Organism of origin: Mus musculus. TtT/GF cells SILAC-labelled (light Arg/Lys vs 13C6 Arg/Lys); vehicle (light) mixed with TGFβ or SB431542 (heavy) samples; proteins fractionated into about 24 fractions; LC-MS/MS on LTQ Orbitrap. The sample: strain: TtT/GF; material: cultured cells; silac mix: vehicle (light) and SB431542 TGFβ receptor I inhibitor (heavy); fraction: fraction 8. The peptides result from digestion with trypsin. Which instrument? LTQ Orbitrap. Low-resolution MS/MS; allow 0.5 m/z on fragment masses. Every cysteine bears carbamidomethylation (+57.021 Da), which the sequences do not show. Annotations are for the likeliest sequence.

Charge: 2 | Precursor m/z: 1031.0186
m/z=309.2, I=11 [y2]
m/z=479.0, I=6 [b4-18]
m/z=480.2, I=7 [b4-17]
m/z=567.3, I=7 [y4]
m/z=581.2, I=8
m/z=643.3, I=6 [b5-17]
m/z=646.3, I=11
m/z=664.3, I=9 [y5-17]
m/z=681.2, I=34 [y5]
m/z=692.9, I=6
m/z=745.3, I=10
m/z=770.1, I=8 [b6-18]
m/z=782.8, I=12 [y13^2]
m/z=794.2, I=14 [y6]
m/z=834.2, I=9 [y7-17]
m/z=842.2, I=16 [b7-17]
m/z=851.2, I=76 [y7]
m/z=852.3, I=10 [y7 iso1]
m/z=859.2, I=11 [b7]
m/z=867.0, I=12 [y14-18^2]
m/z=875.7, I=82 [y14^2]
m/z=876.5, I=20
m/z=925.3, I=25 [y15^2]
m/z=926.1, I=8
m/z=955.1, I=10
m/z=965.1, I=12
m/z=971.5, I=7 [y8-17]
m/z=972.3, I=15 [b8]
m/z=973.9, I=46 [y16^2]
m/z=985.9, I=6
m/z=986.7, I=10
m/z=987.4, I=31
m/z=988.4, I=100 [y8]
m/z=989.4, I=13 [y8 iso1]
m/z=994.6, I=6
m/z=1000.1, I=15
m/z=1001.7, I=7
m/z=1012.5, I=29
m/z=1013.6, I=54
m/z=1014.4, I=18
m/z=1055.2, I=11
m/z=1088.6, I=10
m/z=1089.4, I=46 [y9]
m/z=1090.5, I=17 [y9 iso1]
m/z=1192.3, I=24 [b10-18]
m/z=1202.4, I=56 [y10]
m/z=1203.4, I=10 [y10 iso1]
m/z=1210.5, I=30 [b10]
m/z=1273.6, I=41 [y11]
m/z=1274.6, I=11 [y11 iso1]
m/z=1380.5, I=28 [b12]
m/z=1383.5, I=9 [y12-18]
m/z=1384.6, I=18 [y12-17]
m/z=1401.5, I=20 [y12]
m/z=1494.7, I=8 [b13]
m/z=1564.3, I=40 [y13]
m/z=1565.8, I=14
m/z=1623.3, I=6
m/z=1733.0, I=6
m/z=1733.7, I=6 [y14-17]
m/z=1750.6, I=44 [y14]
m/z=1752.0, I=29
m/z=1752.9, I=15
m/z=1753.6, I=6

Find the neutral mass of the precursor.
With 1.00728 as the proton mass, (m/z − 1.00728) × 2 = 2060.023 Da.

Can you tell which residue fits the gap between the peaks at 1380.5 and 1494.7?
The residue matching the gap of 114.2 is asparagine (N), residue mass 114.0.

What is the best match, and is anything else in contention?
NPVWYQALTHGLNEEQR[Label:13C(6)] (secure)